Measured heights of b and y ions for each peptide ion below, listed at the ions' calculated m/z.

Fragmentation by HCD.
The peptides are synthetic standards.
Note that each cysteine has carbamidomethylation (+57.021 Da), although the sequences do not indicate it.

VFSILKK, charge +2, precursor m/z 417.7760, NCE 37
  147.1128, 33 (y1)
  247.1441, 26 (b2)
  275.2078, 100 (y2)
  334.1761, 8 (b3)
  368.2418, 3 (y6++)
  388.2918, 59 (y3)
  501.3759, 17 (y4)
  588.4079, 86 (y5)
  735.4763, 41 (y6)

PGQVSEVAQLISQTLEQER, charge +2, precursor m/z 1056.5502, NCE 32
  155.0815, 5 (b2)
  175.1190, 15 (y1)
  283.1401, 100 (b3)
  304.1616, 5 (y2)
  382.2085, 42 (b4)
  432.2201, 17 (y3)
  469.2405, 11 (b5)
  552.2882, 2 (y9++)
  561.2627, 14 (y4)
  598.2831, 26 (b6)
  674.3468, 10 (y5)
  697.3515, 28 (b7)
  768.3887, 14 (b8)
  775.3945, 19 (y6)
  896.4472, 15 (b9)
  903.4531, 12 (y7)
  990.4850, 59 (y8)
  1009.5313, 13 (b10)
  1103.5691, 43 (y9)
  1122.6154, 6 (b11)
  1216.6532, 32 (y10)
  1344.7118, 31 (y11)
  1415.7489, 55 (y12)
  1514.8173, 21 (y13)
  1643.8599, 10 (y14)
  1730.8920, 28 (y15)
  1829.9603, 6 (y16)

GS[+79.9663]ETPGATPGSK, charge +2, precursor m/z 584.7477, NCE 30
  357.6927, 17 (y8++)
  388.2191, 19 (y4)
  408.2165, 4 (y9++)
  455.1174, 1 (b4)
  489.2667, 5 (y5)
  560.3038, 2 (y6)
  617.3253, 7 (y7)
  714.3781, 100 (y8)
  815.4258, 10 (y9)

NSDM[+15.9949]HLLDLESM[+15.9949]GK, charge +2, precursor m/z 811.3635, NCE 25
  147.1128, 28 (y1)
  202.0822, 10 (b2)
  204.1343, 34 (y2)
  351.1697, 25 (y3)
  438.2017, 79 (y4)
  464.1446, 11 (b4)
  567.2443, 42 (y5)
  601.2035, 41 (b5)
  653.3125, 55 (y11++)
  680.3284, 71 (y6)
  710.8260, 12 (y12++)
  714.2875, 71 (b6)
  754.3420, 15 (y13++)
  795.3553, 74 (y7)
  827.3716, 40 (b7)
  908.4393, 100 (y8)
  942.3986, 57 (b8)
  1021.5234, 66 (y9)
  1055.4827, 15 (b9)
  1158.5823, 28 (y10)
  1184.5253, 27 (b10)